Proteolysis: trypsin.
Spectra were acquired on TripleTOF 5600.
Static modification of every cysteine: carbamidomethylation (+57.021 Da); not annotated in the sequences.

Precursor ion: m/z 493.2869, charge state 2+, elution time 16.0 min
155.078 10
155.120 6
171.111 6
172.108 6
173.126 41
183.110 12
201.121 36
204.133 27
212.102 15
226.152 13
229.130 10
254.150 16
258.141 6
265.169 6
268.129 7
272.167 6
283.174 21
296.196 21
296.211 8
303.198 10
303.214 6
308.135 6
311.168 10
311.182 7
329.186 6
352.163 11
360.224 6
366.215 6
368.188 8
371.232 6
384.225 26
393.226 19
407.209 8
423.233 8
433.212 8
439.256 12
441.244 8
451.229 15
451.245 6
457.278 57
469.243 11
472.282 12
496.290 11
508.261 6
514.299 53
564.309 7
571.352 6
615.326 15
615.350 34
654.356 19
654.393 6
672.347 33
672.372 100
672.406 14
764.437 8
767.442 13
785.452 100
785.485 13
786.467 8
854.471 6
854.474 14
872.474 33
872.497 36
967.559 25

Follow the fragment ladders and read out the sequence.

Given a precursor m/z of 493.2869 and a charge of 2+, the neutral mass equals 984.559 Da.

With water plus a proton (19.018) as the starting point, the y ladder from the C-terminus reads:
y2 204.133: +185.115 = perhaps G + K (order unknown)
y3 303.198: +99.065 = V
y4 360.224: +57.026 = G
y5 457.278: +97.054 = P
y6 514.299: +57.021 = G
y7 615.350: +101.051 = T
y8 672.372: +57.022 = G
y9 785.452: +113.080 = L/I
y10 872.474: +87.022 = S
From the final y ion to the full peptide (MH+): 113.09 = L/I

b series | from N-terminus | start H+ (1.007):
b2 201.121: +200.114 = perhaps L/I + S, or T + V (order unknown)
b4 371.232: +170.111 = perhaps A + V, or G + L/I (order unknown)
b5 472.282: +101.050 = T

Sequence with mass gaps: LSLGTGPGV[185.115 Da]. I and L are not distinguished.

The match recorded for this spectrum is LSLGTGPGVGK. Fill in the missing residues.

Gap 185.115 -> GK (185.116)
Its calculated mass is 984.560 Da, and the precursor gives 984.559.

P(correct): 99%
Labelled peaks:
204.133: y2
303.198: y3
360.224: y4
457.278: y5
514.299: y6
615.350: y7
672.372: y8
785.452: y9
393.226: y9++
872.474: y10
201.121: b2
371.232: b4
472.282: b5
654.356: y8-H2O
767.442: y9-H2O
384.225: y9-H2O++
854.474: y10-H2O
183.110: b2-H2O
296.196: b3-H2O
764.437: b9-H2O
173.126: a2
171.111: int LG
212.102: int GPG
254.150: int PGV